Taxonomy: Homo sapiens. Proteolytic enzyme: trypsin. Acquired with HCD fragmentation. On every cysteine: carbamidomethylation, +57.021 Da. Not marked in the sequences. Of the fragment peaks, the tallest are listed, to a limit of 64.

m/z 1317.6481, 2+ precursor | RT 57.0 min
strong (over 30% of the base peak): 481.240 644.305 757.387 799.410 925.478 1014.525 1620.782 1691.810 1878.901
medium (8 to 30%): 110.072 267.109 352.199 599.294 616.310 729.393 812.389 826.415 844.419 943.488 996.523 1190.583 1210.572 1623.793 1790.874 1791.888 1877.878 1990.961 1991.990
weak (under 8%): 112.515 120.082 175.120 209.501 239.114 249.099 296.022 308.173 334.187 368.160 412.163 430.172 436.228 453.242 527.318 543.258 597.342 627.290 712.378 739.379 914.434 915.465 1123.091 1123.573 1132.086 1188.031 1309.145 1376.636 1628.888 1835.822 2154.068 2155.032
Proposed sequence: LTHEYLSVAPFADYLDSIYFNR 99%
Theoretical neutral mass: 2633.2802 Da
Mass error: +0.5 ppm
Share of listed intensity explained: 81%
Bond coverage: 16 of 21
Protein match: G protein-coupled receptor kinase 6 (GRK6, P43250)
Position in protein: 148-169
Protein's organism: Homo sapiens
Residues whose order the peaks leave open: L1-T2, P10-F11, A12-D13, Y14-L15, F20-N21
Assignments: y13 (1620.78), y14 (1691.81), b4 (481.24), b5 (644.31), b9 (1014.53), b6 (757.39), y6 (799.41), b8-18 (925.48), b3 (352.20), y9 (1190.58), b8 (943.49), y15 isotope (1791.89), b7-18 (826.42), b7 (844.42), a5 (616.31), y4 (599.29), int(HE) (267.11), a6 (729.39), y15 (1790.87), immonium H (110.07), b9-18 (996.52), y20^2+ (1210.57), y18 (2154.07), b3-18 (334.19), int(HEYL) (543.26), b6-18 (739.38), precursor-17^2+ (1309.15), y11 (1376.64), y1 (175.12), int(TH) (239.11), int(HEY) (430.17), y7 (914.43), y5 (712.38), int(HEY-18) (412.16), y3 (436.23), int(HE-18) (249.10), a4 (453.24), immonium F (120.08)